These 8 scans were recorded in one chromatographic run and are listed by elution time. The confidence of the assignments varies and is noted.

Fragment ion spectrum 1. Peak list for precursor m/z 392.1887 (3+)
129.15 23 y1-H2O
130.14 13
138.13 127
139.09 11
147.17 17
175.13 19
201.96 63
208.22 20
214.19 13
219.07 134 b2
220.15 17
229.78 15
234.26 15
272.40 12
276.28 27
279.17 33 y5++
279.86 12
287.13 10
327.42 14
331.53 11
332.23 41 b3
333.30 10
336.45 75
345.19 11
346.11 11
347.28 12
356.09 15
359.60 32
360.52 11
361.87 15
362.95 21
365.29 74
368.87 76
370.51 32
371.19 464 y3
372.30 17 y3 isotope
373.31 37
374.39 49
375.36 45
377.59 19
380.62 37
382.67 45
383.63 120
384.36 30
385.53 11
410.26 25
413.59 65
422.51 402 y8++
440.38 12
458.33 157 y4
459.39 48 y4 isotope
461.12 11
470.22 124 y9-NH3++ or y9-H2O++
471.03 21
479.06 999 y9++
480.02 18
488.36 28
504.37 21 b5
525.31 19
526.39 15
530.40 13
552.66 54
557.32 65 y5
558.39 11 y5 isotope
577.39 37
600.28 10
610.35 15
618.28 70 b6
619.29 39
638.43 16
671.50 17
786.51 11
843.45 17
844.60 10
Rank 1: AM[Oxidation]IGN[Deamidated]NVSHSK (0.85) or AM[Oxidation]IGNN[Deamidated]VSHSK (0.15)
The site of the modification is ambiguous.
Mods: oxidation on M2 and deamidation on N5
Matched intensity: 61%
Protein's organism: Bacteroides thetaiotaomicron

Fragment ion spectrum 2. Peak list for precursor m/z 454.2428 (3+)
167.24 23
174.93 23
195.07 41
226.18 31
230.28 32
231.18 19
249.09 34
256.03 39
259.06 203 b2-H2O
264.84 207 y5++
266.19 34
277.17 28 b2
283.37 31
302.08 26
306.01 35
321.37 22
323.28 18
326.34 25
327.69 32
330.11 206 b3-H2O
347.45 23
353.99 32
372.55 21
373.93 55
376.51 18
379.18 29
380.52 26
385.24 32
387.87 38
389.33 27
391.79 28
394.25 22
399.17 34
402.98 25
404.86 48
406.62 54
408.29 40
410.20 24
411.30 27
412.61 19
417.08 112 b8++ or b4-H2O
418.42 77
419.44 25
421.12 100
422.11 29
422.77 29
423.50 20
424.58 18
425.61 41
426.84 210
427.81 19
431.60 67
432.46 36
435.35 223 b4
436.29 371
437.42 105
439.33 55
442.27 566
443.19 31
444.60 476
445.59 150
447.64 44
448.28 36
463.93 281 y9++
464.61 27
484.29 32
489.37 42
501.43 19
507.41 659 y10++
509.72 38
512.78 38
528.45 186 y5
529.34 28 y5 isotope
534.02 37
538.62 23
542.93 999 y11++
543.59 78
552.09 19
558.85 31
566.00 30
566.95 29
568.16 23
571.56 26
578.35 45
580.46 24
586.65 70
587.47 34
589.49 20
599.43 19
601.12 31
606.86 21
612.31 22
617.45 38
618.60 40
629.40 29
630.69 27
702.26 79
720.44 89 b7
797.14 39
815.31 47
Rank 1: EM[Oxidation]ASN[Deamidated]GLIPGVKK (0.95)
Mods: oxidation on M2 and deamidation on N5
Matched intensity: 41%
Protein's organism: Bacteroides thetaiotaomicron

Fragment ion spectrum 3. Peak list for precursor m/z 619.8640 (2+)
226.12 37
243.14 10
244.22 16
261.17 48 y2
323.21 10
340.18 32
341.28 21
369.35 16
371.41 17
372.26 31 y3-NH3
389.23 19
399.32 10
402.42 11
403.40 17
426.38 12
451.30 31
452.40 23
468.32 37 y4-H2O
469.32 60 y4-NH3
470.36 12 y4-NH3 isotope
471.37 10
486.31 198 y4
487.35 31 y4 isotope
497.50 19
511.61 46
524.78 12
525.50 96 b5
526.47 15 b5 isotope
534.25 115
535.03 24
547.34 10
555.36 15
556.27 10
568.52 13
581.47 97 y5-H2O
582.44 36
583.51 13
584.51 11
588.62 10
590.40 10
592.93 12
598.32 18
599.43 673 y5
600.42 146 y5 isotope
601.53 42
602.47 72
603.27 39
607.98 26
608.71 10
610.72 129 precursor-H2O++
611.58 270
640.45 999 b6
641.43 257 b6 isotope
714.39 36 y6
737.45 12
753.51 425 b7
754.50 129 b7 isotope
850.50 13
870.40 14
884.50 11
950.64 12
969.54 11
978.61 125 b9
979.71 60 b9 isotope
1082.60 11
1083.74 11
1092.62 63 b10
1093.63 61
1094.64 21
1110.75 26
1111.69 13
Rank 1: RIVGVDLPQNK (0.99)
Mods: none
Matched intensity: 73%
Protein's organism: Bacteroides thetaiotaomicron
Cleavage: one end was not made by the enzyme

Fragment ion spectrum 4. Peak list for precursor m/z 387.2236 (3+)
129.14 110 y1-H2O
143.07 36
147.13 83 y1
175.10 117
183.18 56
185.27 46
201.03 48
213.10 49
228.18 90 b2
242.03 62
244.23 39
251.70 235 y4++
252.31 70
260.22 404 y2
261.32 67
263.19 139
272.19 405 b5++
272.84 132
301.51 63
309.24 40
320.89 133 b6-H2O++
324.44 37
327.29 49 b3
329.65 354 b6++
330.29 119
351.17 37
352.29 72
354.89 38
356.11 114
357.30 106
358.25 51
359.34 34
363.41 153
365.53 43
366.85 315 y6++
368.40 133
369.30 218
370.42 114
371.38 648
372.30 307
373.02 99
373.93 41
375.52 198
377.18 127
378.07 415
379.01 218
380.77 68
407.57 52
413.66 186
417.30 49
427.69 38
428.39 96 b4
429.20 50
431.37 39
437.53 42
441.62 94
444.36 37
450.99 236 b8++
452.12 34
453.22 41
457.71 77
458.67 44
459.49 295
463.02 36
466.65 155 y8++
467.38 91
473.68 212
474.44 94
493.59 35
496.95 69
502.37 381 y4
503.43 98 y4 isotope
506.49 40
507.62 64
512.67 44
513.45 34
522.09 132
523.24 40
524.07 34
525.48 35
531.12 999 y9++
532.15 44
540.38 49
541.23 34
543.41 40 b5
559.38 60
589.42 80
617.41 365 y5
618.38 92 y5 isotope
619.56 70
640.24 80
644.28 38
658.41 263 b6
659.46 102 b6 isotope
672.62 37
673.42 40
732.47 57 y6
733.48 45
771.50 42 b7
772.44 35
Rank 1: VKVTN[Deamidated]DIELK (0.99)
Mods: deamidation on N5
Matched intensity: 42%
Protein's organism: Bacteroides thetaiotaomicron

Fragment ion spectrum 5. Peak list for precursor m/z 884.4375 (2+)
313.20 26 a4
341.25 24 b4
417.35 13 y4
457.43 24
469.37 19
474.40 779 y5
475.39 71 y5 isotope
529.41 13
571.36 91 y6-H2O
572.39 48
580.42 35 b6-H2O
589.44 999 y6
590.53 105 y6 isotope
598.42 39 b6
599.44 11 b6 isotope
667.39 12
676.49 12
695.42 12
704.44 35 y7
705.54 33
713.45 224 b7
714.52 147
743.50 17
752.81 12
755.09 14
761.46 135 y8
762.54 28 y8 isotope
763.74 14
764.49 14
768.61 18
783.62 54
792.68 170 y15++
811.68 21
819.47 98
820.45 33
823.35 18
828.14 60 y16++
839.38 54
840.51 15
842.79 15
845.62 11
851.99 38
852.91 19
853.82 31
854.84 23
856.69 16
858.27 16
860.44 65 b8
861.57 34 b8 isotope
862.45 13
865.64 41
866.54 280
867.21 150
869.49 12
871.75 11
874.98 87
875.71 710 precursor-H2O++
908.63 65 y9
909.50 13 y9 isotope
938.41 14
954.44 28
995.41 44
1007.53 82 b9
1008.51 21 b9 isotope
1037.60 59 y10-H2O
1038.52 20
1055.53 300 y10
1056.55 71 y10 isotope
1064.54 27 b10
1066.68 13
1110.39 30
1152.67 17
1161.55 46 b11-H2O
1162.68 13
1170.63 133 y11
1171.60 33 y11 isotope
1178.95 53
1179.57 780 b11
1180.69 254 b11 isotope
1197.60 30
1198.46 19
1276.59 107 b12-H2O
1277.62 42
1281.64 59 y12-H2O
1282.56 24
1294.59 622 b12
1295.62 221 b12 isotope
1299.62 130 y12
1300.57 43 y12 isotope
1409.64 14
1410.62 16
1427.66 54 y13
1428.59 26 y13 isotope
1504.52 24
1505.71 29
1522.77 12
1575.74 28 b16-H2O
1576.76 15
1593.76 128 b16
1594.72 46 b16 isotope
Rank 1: IAGVKEDFFGDN[Deamidated]GGGKR (0.99)
Mods: deamidation on N12
Matched intensity: 78%
Protein's organism: Bacteroides thetaiotaomicron

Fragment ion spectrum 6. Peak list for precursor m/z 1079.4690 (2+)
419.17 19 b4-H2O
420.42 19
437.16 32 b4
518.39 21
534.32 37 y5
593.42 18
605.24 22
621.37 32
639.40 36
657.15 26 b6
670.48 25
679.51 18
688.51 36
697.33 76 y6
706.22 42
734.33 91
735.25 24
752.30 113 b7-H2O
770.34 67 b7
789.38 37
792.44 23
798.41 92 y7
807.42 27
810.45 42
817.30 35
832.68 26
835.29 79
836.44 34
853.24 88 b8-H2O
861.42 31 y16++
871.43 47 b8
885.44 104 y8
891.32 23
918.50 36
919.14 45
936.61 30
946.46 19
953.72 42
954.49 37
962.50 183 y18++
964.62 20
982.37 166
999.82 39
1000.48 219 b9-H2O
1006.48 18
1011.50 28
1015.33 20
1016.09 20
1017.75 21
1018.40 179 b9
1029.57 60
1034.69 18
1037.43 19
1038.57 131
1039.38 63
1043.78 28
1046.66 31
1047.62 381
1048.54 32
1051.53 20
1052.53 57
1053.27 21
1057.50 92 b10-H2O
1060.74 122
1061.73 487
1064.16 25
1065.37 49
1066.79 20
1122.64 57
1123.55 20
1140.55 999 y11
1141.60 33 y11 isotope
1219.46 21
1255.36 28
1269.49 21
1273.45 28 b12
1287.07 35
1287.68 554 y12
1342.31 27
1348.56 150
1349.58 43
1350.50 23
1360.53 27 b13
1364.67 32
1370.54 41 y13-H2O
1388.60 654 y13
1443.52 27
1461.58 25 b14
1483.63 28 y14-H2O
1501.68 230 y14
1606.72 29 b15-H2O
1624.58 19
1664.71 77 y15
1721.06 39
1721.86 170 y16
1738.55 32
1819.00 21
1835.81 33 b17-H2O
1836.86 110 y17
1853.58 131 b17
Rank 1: M[Oxidation]SSN[Deamidated]GYLTFGPTSTYNDGTK (0.95)
Mods: oxidation on M1 and deamidation on N4
Matched intensity: 57%
Protein's organism: Bacteroides thetaiotaomicron

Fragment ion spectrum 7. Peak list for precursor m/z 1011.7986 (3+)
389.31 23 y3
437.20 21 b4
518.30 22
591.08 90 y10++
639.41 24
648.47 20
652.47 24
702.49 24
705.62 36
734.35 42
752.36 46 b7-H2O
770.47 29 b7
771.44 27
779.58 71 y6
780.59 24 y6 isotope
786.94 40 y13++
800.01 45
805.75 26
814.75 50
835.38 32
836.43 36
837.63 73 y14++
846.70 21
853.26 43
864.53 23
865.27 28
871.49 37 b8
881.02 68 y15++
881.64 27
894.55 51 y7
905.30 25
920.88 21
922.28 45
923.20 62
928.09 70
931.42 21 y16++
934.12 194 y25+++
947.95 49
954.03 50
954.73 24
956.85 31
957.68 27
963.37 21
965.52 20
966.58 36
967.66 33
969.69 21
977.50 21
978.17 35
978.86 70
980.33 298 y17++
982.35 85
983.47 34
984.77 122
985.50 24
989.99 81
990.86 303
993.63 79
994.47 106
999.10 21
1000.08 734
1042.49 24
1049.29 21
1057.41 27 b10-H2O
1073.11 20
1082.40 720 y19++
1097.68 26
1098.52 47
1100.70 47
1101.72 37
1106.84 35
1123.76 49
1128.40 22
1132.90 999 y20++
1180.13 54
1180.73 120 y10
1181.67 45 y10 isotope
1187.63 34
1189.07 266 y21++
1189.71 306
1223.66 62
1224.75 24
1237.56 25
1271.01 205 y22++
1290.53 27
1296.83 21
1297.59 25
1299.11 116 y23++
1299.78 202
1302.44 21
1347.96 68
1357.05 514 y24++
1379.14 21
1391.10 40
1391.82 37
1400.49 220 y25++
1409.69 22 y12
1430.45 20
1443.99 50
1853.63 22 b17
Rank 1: M[Oxidation]SSN[Deamidated]GYLTFGPTSTYNDGTKDYNITLR (0.95)
Mods: oxidation on M1 and deamidation on N4
Matched intensity: 51%
Protein's organism: Bacteroides thetaiotaomicron

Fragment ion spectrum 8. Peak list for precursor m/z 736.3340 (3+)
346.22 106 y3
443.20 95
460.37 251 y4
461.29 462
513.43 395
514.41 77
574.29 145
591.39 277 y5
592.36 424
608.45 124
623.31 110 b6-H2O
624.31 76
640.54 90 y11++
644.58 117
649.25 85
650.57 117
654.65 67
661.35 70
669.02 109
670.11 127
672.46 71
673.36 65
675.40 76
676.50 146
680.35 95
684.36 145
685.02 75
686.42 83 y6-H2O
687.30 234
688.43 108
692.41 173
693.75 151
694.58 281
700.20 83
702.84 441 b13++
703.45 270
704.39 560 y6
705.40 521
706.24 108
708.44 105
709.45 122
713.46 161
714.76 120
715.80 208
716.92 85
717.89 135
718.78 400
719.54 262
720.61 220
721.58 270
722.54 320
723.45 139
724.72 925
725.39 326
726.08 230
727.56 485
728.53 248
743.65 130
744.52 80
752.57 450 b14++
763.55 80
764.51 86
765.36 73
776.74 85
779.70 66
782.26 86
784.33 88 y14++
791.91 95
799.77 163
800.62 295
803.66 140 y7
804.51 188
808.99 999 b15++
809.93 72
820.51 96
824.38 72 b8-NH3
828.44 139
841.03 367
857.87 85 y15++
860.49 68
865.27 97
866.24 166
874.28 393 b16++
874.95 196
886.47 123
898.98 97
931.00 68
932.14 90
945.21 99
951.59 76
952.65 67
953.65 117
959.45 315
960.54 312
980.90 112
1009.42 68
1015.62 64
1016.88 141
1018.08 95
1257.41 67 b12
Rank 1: N[Deamidated]GM[Oxidation]SSFVTSNTNFVLMNGNR (0.30) or NGM[Oxidation]SSFVTSN[Deamidated]TNFVLMNGNR (0.30) or NGM[Oxidation]SSFVTSNTN[Deamidated]FVLMNGNR (0.20) or something else (0.20)
The site of the modification is ambiguous.

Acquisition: Sample from Bacteroides thetaiotaomicron. The sample: strain: 3731. Protease: trypsin. Fragment spectra were generated by CID and measured on LTQ Orbitrap Classic. Fragment tolerance: 0.5 m/z.